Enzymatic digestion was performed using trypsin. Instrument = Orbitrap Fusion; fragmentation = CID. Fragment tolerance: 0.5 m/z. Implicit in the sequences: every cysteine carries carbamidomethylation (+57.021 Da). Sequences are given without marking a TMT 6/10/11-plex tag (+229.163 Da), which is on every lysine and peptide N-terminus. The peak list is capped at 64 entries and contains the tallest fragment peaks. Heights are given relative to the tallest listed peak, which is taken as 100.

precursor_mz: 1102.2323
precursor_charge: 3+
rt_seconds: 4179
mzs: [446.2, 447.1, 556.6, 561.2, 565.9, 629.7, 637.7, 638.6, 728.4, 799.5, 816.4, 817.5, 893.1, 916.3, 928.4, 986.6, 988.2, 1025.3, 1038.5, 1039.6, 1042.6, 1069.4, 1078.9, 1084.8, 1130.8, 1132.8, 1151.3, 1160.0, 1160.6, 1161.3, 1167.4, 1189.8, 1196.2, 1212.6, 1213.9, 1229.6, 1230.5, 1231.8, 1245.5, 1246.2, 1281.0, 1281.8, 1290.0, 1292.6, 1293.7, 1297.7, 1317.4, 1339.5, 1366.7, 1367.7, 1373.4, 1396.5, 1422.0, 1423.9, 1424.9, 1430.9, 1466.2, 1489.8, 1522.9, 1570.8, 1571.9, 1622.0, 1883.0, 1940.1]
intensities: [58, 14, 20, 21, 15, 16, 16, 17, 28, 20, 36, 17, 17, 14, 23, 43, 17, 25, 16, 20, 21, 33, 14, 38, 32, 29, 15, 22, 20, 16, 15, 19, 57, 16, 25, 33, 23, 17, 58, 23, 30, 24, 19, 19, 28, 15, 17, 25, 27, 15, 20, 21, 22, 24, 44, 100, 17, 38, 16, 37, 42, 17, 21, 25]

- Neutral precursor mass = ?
  (m/z − 1.00728) × 3 = 3303.675 Da.

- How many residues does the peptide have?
  Length: 28 residues.

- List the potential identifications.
  VWNVAENSYVETLFGHQDAVAALDALSR
Conf.: 99%

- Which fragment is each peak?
  - 446.2: y(4)
- 447.1: y(4) 13C
- 561.2: y(5)
- 728.4: b(4)
- 799.5: b(5)
- 816.4: y(8)
- 817.5: y(8) 13C
- 893.1: y(17) 2+ or y(25) 3+
- 986.6: y(10)
- 1038.5: b(16) 2+
- 1042.6: b(7)
- 1151.3: b(18)-H2O 2+
- 1160.0: b(18) 2+
- 1212.6: y(12)-NH3
- 1229.6: y(12)
- 1230.5: y(12) 13C
- 1245.5: b(20) 2+
- 1281.0: b(21) 2+
- 1292.6: b(9)
- 1366.7: y(13)
- 1367.7: y(13) 13C
- 1423.9: y(14)
- 1466.2: b(25) 2+
- 1570.8: y(15)
- 1571.9: y(15) 13C

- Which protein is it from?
  U3 small nucleolar RNA-interacting protein 2 (RRP9, O43818), residues 267 to 294.

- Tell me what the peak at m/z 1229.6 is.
  The ion y(12) gives the peak at m/z 1229.6; it corresponds to the last 12 residues (QDAVAALDALSR), charge 1+.

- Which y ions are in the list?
  y4, y5, y8, y10, y12, y13, y14 and y15.

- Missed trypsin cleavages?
  No, none.